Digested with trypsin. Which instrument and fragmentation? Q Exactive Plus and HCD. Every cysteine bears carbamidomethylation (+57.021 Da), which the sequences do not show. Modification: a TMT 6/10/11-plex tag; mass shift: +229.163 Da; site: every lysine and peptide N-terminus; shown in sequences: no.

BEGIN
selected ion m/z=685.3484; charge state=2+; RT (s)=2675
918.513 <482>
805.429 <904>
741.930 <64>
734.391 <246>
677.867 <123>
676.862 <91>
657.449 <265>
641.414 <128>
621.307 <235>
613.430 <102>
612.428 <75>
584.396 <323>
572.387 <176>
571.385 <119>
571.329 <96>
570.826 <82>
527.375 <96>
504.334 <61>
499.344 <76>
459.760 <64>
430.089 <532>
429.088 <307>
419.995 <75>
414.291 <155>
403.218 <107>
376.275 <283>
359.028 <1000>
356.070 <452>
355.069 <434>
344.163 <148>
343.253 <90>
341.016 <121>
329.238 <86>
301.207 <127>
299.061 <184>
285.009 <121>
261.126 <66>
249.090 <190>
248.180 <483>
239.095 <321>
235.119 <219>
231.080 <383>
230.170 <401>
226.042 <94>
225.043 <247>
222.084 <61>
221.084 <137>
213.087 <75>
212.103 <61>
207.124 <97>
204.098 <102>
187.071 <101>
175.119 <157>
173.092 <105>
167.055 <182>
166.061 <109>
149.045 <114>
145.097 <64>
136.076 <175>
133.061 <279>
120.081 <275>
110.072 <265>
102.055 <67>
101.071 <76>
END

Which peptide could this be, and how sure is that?
* FEDIAIM[Oxidation]TAN | 99%

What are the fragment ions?
805.429 b5 | 918.513 b6 | 230.170 intact tag | 133.061 y1 | 120.081 imm. F | 734.391 b4 | 621.307 b3 | 204.098 y2 | 187.071 y2-NH3 | 102.055 imm. E

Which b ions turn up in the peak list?
b3, b4, b5 and b6.

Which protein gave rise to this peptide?
Iron-containing alcohol dehydrogenase (DQK91_21595, A0A6P1Z9T4), residues 357 to 366.

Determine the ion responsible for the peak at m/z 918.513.
m/z: 918.513 | Ion: b6 | Description: the first 6 residues (FEDIAI), charge 1+

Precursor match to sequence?
Theoretical m/z 685.3472; mass error +1.8 ppm.